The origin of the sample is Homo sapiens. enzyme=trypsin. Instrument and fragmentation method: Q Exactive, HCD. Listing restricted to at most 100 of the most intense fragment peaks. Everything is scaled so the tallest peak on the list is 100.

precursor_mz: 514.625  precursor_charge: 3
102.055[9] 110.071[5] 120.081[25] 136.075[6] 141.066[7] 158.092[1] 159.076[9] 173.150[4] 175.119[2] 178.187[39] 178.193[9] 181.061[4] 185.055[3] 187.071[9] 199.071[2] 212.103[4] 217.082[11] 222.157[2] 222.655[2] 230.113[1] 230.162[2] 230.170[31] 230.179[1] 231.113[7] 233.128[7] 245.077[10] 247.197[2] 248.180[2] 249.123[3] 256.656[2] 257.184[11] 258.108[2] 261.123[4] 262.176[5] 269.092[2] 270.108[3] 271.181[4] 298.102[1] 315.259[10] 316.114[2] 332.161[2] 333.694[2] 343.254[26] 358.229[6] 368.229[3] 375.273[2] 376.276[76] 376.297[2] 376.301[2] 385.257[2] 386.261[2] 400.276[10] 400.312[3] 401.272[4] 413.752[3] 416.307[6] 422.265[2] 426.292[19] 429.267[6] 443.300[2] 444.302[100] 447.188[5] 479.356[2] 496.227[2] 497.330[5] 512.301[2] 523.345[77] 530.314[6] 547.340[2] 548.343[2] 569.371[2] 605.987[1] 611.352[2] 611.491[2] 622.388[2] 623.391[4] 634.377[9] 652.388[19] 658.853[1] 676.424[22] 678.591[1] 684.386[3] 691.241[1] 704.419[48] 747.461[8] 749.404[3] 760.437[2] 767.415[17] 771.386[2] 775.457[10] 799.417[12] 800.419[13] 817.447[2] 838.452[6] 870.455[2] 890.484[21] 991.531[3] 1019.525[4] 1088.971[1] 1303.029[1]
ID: (+229.16)-LTPYADEFK(+229.16)
Assignment confidence: very high, 99%
Mods: a TMT 6/10/11-plex tag on the N-terminus and a TMT 6/10/11-plex tag on K9
Chemical formula: C67[13C]8H114N12[15N]2O20
Calculated monoisotopic mass: 1540.8543 Da
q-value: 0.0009
Organism: Homo sapiens
Peaks accounted for:
| m/z | ion |
|---|---|
| 376.28 | y1 |
| 523.35 | y2 |
| 262.18 | y2++ |
| 652.39 | y3 |
| 767.42 | y4 |
| 838.45 | y5 |
| 343.25 | b1 |
| 444.30 | b2 |
| 704.42 | b4 |
| 775.46 | b5 |
| 890.48 | b6 |
| 1019.53 | b7 |
| 634.38 | y3-H2O |
| 749.40 | y4-H2O |
| 426.29 | b2-H2O |
| 315.26 | a1 |
| 416.31 | a2 |
| 676.42 | a4 |
| 747.46 | a5 |
| 991.53 | a7 |
| 159.08 | AD-CO internal |
| 187.07 | AD internal |
| 217.08 | DE-CO internal |
| 233.13 | PY-CO internal |
| 245.08 | DE internal |
| 261.12 | PY internal |
| 298.10 | ADE-H2O internal |
| 316.11 | ADE internal |
| 332.16 | PYA internal |
| 447.19 | PYAD internal |
| 102.06 | immonium E |
| 120.08 | immonium F |
| 136.08 | immonium Y |
| 230.17 | intact tag |